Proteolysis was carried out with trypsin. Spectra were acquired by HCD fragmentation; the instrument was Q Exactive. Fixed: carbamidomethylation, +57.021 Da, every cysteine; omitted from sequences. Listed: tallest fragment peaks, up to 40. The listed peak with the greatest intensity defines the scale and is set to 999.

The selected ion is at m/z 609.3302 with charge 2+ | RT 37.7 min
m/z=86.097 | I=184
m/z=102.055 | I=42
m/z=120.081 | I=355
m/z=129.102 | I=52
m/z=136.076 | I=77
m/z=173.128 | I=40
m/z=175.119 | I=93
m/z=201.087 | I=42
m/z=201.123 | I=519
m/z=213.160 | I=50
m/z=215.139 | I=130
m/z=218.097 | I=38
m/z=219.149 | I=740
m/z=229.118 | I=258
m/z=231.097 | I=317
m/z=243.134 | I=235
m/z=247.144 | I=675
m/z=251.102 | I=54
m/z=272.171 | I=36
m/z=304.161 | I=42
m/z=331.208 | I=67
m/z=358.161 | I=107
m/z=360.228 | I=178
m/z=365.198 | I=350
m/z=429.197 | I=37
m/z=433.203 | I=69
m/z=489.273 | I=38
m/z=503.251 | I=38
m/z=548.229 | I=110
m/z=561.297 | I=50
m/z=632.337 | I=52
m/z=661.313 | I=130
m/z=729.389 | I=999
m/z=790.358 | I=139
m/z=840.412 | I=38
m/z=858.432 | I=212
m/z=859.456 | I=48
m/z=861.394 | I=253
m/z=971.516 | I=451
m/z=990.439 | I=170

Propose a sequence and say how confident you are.
FVLEPATEGVR (confident)

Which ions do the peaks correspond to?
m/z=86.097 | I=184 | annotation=imm. L/I
m/z=102.055 | I=42 | annotation=imm. E
m/z=120.081 | I=355 | annotation=imm. F
m/z=129.102 | I=52 | annotation=unassigned
m/z=136.076 | I=77 | annotation=unassigned
m/z=173.128 | I=40 | annotation=unassigned
m/z=175.119 | I=93 | annotation=y1
m/z=201.087 | I=42 | annotation=unassigned
m/z=201.123 | I=519 | annotation=unassigned
m/z=213.160 | I=50 | annotation=int(VL)
m/z=215.139 | I=130 | annotation=int(LE-CO)
m/z=218.097 | I=38 | annotation=unassigned
m/z=219.149 | I=740 | annotation=a2
m/z=229.118 | I=258 | annotation=unassigned
m/z=231.097 | I=317 | annotation=int(TE)
m/z=243.134 | I=235 | annotation=int(LE)
m/z=247.144 | I=675 | annotation=b2
m/z=251.102 | I=54 | annotation=unassigned
m/z=272.171 | I=36 | annotation=unassigned
m/z=304.161 | I=42 | annotation=unassigned
m/z=331.208 | I=67 | annotation=y3
m/z=358.161 | I=107 | annotation=unassigned
m/z=360.228 | I=178 | annotation=b3
m/z=365.198 | I=350 | annotation=y7^2+
m/z=429.197 | I=37 | annotation=unassigned
m/z=433.203 | I=69 | annotation=unassigned
m/z=489.273 | I=38 | annotation=b4
m/z=503.251 | I=38 | annotation=unassigned
m/z=548.229 | I=110 | annotation=unassigned
m/z=561.297 | I=50 | annotation=y5
m/z=632.337 | I=52 | annotation=y6
m/z=661.313 | I=130 | annotation=unassigned
m/z=729.389 | I=999 | annotation=y7
m/z=790.358 | I=139 | annotation=unassigned
m/z=840.412 | I=38 | annotation=unassigned
m/z=858.432 | I=212 | annotation=y8
m/z=859.456 | I=48 | annotation=unassigned
m/z=861.394 | I=253 | annotation=unassigned
m/z=971.516 | I=451 | annotation=y9
m/z=990.439 | I=170 | annotation=unassigned
Probable second peptide in the scan: DLEAELDEER, charge 2, m/z 609.78; its peaks: b2 229.12, y2 304.16, b3 358.16, b4 429.20, y3 433.20, y4 548.23, y5 661.31, y6 790.36, y7 861.39, y8 990.44